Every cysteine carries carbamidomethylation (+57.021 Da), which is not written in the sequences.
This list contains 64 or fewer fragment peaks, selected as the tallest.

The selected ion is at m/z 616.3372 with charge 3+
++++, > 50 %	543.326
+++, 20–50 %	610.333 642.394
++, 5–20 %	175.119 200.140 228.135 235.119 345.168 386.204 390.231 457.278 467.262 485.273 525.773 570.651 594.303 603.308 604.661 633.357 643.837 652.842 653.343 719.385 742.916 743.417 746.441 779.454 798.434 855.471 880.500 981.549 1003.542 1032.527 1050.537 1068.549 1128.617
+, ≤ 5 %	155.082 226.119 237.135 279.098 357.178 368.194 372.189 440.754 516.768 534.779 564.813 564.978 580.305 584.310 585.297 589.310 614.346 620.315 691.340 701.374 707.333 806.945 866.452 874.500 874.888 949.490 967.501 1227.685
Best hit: HPQGTVVFTTHVPTLGR
Chance of being right: 0.99
Other candidates: none
Elemental formula: C83H131N25O23
Theoretical neutral mass: 1845.9850 Da
Explained intensity: 77%
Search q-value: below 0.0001
Measured neutral mass: 1845.990 Da
Order not shown by the fragments: G4-V6, T14-G16
Marked peaks: 175.119 -> y1; 543.326 -> y5; 642.394 -> y6; 779.454 -> y7; 390.231 -> y7²⁺; 880.500 -> y8; 440.754 -> y8²⁺; 981.549 -> y9; 1128.617 -> y10; 564.813 -> y10²⁺; 1227.685 -> y11; 614.346 -> y11²⁺; 742.916 -> y14²⁺; 806.945 -> y15²⁺; 855.471 -> y16²⁺; 570.651 -> y16³⁺; 235.119 -> b2; 620.315 -> b6; 719.385 -> b7; 866.452 -> b8; 967.501 -> b9; 1068.549 -> b10; 534.779 -> b10²⁺; 603.308 -> b11²⁺; 652.842 -> b12²⁺; 701.374 -> b13²⁺; 798.434 -> y15-NH3²⁺; 345.168 -> b3-H2O; 949.490 -> b9-H2O; 1050.537 -> b10-H2O; 525.773 -> b10-H2O²⁺; 594.303 -> b11-H2O²⁺; 643.837 -> b12-H2O²⁺; 610.333 -> precursor-H2O³⁺; 226.119 -> internal PQ; 237.135 -> internal HV; 386.204 -> internal QGTV; 653.343 -> b12²⁺ isotope; 743.417 -> y14²⁺ isotope

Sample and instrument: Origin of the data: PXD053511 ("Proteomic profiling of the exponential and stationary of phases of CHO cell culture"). Species: Cricetulus griseus. The sample: strain: CHO-K1GS (non-antibody producing); material: cell pellet; medium: CD FortiCHO with 4 mM L-glutamine; treatment: cycloheximide before harvest; dose: 100 µg/ml for 5 min; time: 96 h (exponential phase). Peptides were produced with trypsin as the protease. Instrument and fragmentation method: Orbitrap Eclipse, HCD.